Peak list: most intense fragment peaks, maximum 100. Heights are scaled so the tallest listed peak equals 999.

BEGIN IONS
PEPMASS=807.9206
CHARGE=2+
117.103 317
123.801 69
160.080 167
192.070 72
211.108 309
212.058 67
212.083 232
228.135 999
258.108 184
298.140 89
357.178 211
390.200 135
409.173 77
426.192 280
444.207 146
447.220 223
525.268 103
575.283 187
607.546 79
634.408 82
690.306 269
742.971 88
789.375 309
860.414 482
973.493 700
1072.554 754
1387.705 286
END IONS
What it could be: {"VQESVVLAVDQGAGDK": "99%"}
PTMs: none | Calculated monoisotopic mass: 1613.8261 Da | Error: +0.4 ppm | Bond coverage: 11 of 15 | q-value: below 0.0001 | Order not fixed by the main ion series: V1-Q2, A13-K16
Marked peaks: y4 390.200, y5 +G 447.220, y6 +Q 575.283, y7 +D 690.306, y8 +V 789.375, y9 +A 860.414, y10 +L 973.493, y11 +V 1072.554, y14 +ESV 1387.705, b2 +VQ 228.135, b3 +E 357.178, b4 +S 444.207, b2-NH3 211.108, b5-H2O 525.268, int. QE 258.108

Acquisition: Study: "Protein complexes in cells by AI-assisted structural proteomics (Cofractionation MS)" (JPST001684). Sample source (organism): Bacillus subtilis subsp. subtilis str. 168. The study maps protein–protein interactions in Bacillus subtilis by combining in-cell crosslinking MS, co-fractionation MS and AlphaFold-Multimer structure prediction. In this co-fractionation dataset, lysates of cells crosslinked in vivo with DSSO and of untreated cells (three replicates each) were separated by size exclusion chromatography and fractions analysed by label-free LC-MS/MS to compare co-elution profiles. Enzymatic digestion was performed using trypsin. Instrument of acquisition: Q Exactive.